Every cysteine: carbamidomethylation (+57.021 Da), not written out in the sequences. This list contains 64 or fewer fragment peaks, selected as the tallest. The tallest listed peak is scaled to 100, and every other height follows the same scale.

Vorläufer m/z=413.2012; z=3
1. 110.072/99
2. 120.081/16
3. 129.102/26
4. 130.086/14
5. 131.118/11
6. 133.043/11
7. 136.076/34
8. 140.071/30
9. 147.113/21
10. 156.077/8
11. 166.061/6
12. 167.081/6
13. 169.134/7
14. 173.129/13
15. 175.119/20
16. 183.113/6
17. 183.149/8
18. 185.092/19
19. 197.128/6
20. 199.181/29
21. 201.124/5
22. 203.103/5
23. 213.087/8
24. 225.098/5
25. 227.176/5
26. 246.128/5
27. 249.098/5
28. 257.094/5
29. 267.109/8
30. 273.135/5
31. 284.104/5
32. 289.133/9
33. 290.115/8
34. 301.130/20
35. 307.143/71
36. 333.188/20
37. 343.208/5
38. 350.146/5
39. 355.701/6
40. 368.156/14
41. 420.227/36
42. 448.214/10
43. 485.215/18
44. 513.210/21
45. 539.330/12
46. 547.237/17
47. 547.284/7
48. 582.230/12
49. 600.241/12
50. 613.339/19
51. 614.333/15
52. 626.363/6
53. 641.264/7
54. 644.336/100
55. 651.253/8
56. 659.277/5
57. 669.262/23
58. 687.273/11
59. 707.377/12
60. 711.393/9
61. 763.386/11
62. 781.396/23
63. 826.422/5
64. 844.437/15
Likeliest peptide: ETYHSSIICK, 0.99
Calculated mass: 1236.5809 Da
Precursor error: +0.7 ppm
Order taken from the database: E1-Y3, S5-I7
Fragment ions:
m/z 110.072: imm H
m/z 307.143: y2
m/z 420.227: y3
m/z 136.076: imm Y
m/z 129.102: y1-H2O
m/z 147.113: y1
m/z 513.210: b4-H2O
m/z 844.437: y7
m/z 130.086: y1-NH3
m/z 600.241: b5-H2O
m/z 707.377: y6
m/z 687.273: b6-H2O
m/z 133.043: imm C(cam)
m/z 289.133: y2-H2O
m/z 290.115: y2-NH3
m/z 213.087: b2-H2O
m/z 826.422: y7-H2O
m/z 203.103: a2

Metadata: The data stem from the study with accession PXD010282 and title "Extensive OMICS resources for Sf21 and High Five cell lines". Organisms in this study: Spodoptera frugiperda and Trichoplusia ni. Sample details: strain: Sf21; material: cells; extract: tryptic peptides, high pH reversed-phase prefractionated; method: MaxQuant Andromeda peak list, HCD FTMS. The enzyme used for digestion was trypsin. Multiply charged fragments may be listed at their singly charged m/z, since the data were charge-deconvoluted.